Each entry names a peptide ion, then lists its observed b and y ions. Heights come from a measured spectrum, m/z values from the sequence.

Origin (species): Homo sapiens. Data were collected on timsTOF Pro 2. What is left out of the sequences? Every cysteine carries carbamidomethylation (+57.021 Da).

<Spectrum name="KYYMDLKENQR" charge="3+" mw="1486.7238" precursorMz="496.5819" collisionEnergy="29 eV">
<moz>1196.573 1033.510 942.475 902.469 814.380 787.442 701.296 680.322 674.358 598.790 586.269 546.263 536.263 517.258 451.738 417.220 394.225 337.683 292.166</moz>
<relInt>15 40 35 34 24 47 40 48 59 70 40 67 55 62 99 58 88 100 45</relInt>
<ann>"y9" "y8" "b7" "y7" "b6" "y6" "b5" "y10 2+" "y5" "y9 2+" "b4" "y4" "b8 2+" "y8 2+" "y7 2+" "y3" "y6 2+" "y5 2+" "b2"</ann>
</Spectrum>

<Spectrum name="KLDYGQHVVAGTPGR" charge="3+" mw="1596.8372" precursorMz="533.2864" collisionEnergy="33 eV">
<moz>1168.611 1078.575 1040.552 1021.554 941.484 893.495 842.416 756.436 735.378 705.357 678.836 657.368 621.323 584.809 577.298 558.299 556.298 539.791 520.780 487.262 471.246 447.251 430.241 421.711 357.213 353.182 329.193 329.188</moz>
<relInt>8 20 20 24 10 27 25 46 21 50 45 73 23 52 41 100 29 45 57 47 37 25 32 33 33 41 21 65</relInt>
<ann>"b11" "y11" "b9" "y10" "b8" "y9" "b7" "y8" "y14 2+" "b6" "y13 2+" "y7" "y12 2+" "b11 2+" "b5" "y6" "b10 2+" "y11 2+" "b9 2+" "y5" "b8 2+" "y9 2+" "y4" "b7 2+" "b3" "b6 2+" "y3" "y7 2+"</ann>
</Spectrum>

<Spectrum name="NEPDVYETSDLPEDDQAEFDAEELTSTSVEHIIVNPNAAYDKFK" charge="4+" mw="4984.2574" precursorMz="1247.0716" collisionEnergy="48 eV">
<moz>1469.727 1266.648 1238.640 1150.453 1117.576 1023.536 847.347 718.304 700.366 456.173</moz>
<relInt>51 55 35 8 55 100 54 44 65 34</relInt>
<ann>"y26 2+" "y11" "y22 2+" "b10" "y20 2+" "y18 2+" "b7" "b6" "y5" "b4"</ann>
</Spectrum>

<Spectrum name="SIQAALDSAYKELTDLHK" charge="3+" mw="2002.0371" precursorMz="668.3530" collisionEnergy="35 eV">
<moz>1603.833 1419.711 1148.595 1146.615 983.552 901.968 855.457 837.938 802.420 766.901 710.359 613.330 584.340 573.811 512.283 471.256 400.219 329.182 284.172</moz>
<relInt>25 6 30 37 34 84 50 100 63 72 45 11 23 57 36 36 44 14 68</relInt>
<ann>"y14" "y12" "b11" "y9" "y8" "y16 2+" "y7" "y15 2+" "y14 2+" "y13 2+" "y12 2+" "y5" "b6" "y9 2+" "y4" "b5" "b4" "b3" "y2"</ann>
</Spectrum>

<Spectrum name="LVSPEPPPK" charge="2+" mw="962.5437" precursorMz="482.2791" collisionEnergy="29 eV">
<moz>850.467 751.398 664.366 567.314 438.271 341.218 300.192 244.166</moz>
<relInt>52 76 100 19 82 45 21 31</relInt>
<ann>"y8" "y7" "y6" "y5" "y4" "y3" "b3" "y2"</ann>
</Spectrum>

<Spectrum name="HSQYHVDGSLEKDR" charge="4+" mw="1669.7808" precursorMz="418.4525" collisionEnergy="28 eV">
<moz>1018.516 1011.428 919.448 867.374 804.421 752.347 747.400 660.367 653.279 547.283 516.220 506.218 462.702 460.228 434.191 418.241 376.677 353.157 327.143</moz>
<relInt>85 52 27 47 43 53 65 60 42 55 100 50 89 91 79 66 60 71 60</relInt>
<ann>"y9" "b9" "y8" "b7" "y7" "b6" "y6" "y5" "b5" "y4" "b4" "b9 2+" "b8 2+" "y8 2+" "b7 2+" "y3" "b6 2+" "b3" "b5 2+"</ann>
</Spectrum>

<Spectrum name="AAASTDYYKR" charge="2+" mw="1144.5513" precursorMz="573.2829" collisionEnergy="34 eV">
<moz>1074.521 1003.484 932.447 845.415 744.367 680.289 629.341 466.277 214.119</moz>
<relInt>19 51 82 93 100 24 42 19 3</relInt>
<ann>"y9" "y8" "y7" "y6" "y5" "b7" "y4" "y3" "b3"</ann>
</Spectrum>

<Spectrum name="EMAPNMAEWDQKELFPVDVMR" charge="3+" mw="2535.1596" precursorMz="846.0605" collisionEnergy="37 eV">
<moz>1303.508 1181.531 1138.546 1105.571 1103.027 1054.501 997.479 976.528 959.429 931.959 910.903 896.440 874.343 863.444 831.919 780.827 745.301 738.879 716.376 716.305 681.366 619.323 617.337 543.223 520.255 432.226 405.228 358.692 332.127 261.090</moz>
<relInt>31 61 43 42 55 35 39 18 18 45 51 38 37 69 53 44 47 55 61 69 100 46 61 42 59 36 56 47 55 55</relInt>
<ann>"b11" "b20 2+" "y19 2+" "y9" "y18 2+" "y17 2+" "y16 2+" "y8" "b16 2+" "y15 2+" "b15 2+" "y14 2+" "b8" "y7" "y13 2+" "b13 2+" "b7" "y12 2+" "y6" "b12 2+" "y11 2+" "y5" "y10 2+" "b5" "y4" "y7 2+" "y3" "y6 2+" "b3" "b2"</ann>
</Spectrum>

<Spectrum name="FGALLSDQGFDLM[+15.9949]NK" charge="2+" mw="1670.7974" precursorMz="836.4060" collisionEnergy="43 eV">
<moz>1283.594 1170.510 1151.537 1083.478 968.451 840.392 783.371 704.361 636.302 521.275 502.302 408.191 389.218 276.134 261.156</moz>
<relInt>29 39 31 34 13 42 35 30 35 50 41 44 30 66 100</relInt>
<ann>"y11" "y10" "b11" "y9" "y8" "y7" "y6" "b7" "y5" "y4" "b5" "y3" "b4" "b3" "y2"</ann>
</Spectrum>

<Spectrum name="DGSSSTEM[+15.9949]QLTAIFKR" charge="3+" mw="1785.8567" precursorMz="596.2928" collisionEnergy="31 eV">
<moz>1123.629 976.594 848.535 836.422 811.277 807.911 764.395 735.451 720.879 677.363 664.242 634.404 626.840 563.366 562.318 488.801 450.282 260.088</moz>
<relInt>17 65 72 80 92 55 83 100 73 64 78 69 81 91 21 72 59 63</relInt>
<ann>"y9" "y8" "y7" "y15 2+" "b8" "y14 2+" "y13 2+" "y6" "y12 2+" "y11 2+" "b7" "y5" "y10 2+" "y4" "y9 2+" "y8 2+" "y3" "b3"</ann>
</Spectrum>

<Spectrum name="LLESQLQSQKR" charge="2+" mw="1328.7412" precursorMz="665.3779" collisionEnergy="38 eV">
<moz>1103.580 1027.542 974.538 887.506 812.451 759.447 684.393 646.363 571.309 518.305 443.250 431.272 356.218 227.175</moz>
<relInt>79 7 49 49 33 65 79 71 61 61 51 41 56 100</relInt>
<ann>"y9" "b9" "y8" "y7" "b7" "y6" "b6" "y5" "b5" "y4" "b4" "y3" "b3" "b2"</ann>
</Spectrum>

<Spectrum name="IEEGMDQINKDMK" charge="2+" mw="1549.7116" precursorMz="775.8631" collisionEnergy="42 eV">
<moz>1404.613 1308.592 1273.573 1179.550 1122.528 1030.451 991.488 916.408 876.461 803.324 748.402 675.265 635.318 560.238 521.275 393.180 372.177 278.153 243.134</moz>
<relInt>45 9 32 43 76 43 49 50 57 87 53 52 86 43 45 80 100 58 60</relInt>
<ann>"b12" "y11" "b11" "y10" "y9" "b9" "y8" "b8" "y7" "b7" "y6" "b6" "y5" "b5" "y4" "y3" "b3" "y2" "b2"</ann>
</Spectrum>

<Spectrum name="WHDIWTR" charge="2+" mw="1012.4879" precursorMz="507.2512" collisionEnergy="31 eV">
<moz>827.416 690.357 575.330 462.246 439.172 324.146</moz>
<relInt>51 40 78 98 100 42</relInt>
<ann>"y6" "y5" "y4" "y3" "b3" "b2"</ann>
</Spectrum>